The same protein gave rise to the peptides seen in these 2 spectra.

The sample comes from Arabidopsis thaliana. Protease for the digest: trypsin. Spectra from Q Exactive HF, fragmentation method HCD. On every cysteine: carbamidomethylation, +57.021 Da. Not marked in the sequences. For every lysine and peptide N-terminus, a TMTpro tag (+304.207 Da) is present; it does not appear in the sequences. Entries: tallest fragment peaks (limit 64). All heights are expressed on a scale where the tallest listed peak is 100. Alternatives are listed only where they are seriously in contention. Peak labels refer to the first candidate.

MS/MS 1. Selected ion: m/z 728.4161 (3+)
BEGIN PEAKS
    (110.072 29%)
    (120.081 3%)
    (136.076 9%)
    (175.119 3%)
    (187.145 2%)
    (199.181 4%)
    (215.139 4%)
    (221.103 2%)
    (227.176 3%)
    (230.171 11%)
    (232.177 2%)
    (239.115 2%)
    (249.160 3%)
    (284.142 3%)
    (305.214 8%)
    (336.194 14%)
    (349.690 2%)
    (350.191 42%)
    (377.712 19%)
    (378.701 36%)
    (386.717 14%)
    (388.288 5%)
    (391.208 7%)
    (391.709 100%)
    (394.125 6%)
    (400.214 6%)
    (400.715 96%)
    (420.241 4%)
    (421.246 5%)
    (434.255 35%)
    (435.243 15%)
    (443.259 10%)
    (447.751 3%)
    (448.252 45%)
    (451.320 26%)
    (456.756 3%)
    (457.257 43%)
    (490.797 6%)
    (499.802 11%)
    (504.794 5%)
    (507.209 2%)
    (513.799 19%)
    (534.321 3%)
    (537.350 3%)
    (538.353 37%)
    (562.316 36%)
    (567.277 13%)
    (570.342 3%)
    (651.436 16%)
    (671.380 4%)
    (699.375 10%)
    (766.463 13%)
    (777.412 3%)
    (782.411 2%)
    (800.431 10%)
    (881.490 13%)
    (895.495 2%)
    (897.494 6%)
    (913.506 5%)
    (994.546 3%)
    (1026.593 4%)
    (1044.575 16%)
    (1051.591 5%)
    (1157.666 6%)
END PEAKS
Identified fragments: 110.072 Imm-H, 136.076 Imm-Y, 187.145 int. TL-CO, 199.181 int. LI-CO, 215.139 int. TL, 221.103 int. HT-H2O, 227.176 int. LI, 239.115 int. HT, 305.214 whole tag, 350.191 b3 2+, 391.709 b4-H2O 2+, 394.125 int. YDD, 400.715 b4 2+, 434.255 b1, 448.252 b5-H2O 2+, 451.320 y1, 457.257 b5 2+, 504.794 b6-H2O 2+, 507.209 int. IYDD, 513.799 b6 2+, 534.321 a2, 538.353 y2, 562.316 b2, 570.342 b7 2+, 651.436 y3, 671.380 a3, 699.375 b3, 766.463 y4, 782.411 b4-H2O, 881.490 y5, 895.495 b5-H2O, 913.506 b5, 1026.593 b6
Candidates: {"EQHTLIIYDDLSK": "90%"}

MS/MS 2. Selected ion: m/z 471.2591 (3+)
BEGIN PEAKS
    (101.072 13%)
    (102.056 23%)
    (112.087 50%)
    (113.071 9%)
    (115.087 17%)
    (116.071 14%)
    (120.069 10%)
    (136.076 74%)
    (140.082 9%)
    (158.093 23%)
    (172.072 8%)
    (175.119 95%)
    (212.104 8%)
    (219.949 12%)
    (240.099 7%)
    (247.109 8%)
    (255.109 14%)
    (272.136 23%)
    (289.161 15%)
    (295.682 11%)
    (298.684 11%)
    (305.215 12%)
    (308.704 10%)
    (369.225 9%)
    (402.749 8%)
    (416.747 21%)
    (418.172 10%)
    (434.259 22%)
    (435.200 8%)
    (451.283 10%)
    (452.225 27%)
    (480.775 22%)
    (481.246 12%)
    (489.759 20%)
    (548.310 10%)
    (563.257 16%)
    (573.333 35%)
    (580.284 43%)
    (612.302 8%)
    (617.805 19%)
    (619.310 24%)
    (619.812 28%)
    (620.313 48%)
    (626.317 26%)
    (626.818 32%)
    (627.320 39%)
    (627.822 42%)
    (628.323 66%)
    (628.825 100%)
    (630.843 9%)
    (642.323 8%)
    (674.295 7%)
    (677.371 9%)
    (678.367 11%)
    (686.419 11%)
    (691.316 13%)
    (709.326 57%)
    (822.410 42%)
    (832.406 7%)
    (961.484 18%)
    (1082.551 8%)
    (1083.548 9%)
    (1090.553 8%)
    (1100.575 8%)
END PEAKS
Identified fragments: 101.072 Imm-Q, 102.056 Imm-E, 112.087 Imm-R-NH3, 136.076 Imm-Y, 158.093 y1-NH3, 175.119 y1, 272.136 y2-NH3, 289.161 y2, 295.682 b2 2+, 305.215 whole tag, 416.747 b4 2+, 434.259 b1, 435.200 y3-NH3, 452.225 y3, 480.775 b5 2+, 481.246 y7-NH3 2+, 489.759 y7 2+, 563.257 y4-NH3, 573.333 b2-NH3, 580.284 y4, 686.419 b3-NH3, 691.316 y5-H2O, 709.326 y5, 822.410 y6, 961.484 y7-NH3
Candidates: {"ERIEQYNR": "99%"}

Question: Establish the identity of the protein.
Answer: ATP synthase subunit alpha, chloroplastic (atpA, P56757).

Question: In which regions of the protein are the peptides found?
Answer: ERIEQYNR (15-22), EQHTLIIYDDLSK (254-266).

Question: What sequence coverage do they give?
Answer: 4% of the sequence (21 out of 507 residues).